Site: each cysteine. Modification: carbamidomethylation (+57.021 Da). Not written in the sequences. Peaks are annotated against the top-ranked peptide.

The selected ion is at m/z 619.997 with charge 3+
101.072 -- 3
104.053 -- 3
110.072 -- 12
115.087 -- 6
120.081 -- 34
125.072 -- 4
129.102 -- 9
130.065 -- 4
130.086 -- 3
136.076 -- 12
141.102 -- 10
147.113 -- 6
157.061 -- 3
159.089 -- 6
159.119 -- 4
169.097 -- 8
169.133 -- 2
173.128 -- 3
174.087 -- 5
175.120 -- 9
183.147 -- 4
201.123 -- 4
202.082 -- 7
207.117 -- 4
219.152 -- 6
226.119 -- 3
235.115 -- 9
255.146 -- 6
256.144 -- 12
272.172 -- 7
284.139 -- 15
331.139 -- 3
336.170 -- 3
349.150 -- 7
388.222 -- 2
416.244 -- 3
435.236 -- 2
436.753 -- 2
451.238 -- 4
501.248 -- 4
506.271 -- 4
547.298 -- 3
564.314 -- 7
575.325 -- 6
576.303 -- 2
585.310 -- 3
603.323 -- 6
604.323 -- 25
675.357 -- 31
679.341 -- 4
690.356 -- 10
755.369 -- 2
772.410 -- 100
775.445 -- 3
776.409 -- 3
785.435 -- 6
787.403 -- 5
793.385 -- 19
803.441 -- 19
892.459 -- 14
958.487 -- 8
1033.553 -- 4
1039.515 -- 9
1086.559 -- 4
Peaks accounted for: y1 +R 175.120, y2 +P 272.172, y4 +FQ 547.298, y5 +G 604.323, y6 +A 675.357, y7 +P 772.410, y8 +W 958.487, b2 +LS 201.123, b4 +PH 435.236, b7 +TGP 690.356, b8 +L 803.441, y2-NH3 255.146, y10-NH3^2+ 576.303, b8-H2O 785.435, a2 173.128, a8 775.445, int. PA-CO 141.102, int. PA 169.097, int. QP 226.119, int. PW-CO 256.144, int. PW 284.139, int. PAGFQ 501.248, int. PHTGPL 603.323, Q immonium 101.072, H immonium 110.072, F immonium 120.081, W immonium 159.089
Sequence: LSPHTGPLPWPAGFQPR, 99%
PTMs: none
Explained intensity: 63%
Cleavages seen: 11 of 16
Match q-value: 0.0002
Protein match: Lethal(2) giant larvae protein homolog 1 (Llgl1, Q8K4K5)
Protein positions: 573-589
Species: Rattus norvegicus
Precursor neutral mass: 1856.969 Da

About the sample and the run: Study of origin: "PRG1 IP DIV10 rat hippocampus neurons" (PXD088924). organism=Rattus norvegicus. The enzyme used for digestion was trypsin. Mass spectrometer used: Q Exactive HF-X. Processing: isotope clusters collapsed and converted to charge 1; other peaks left as measured.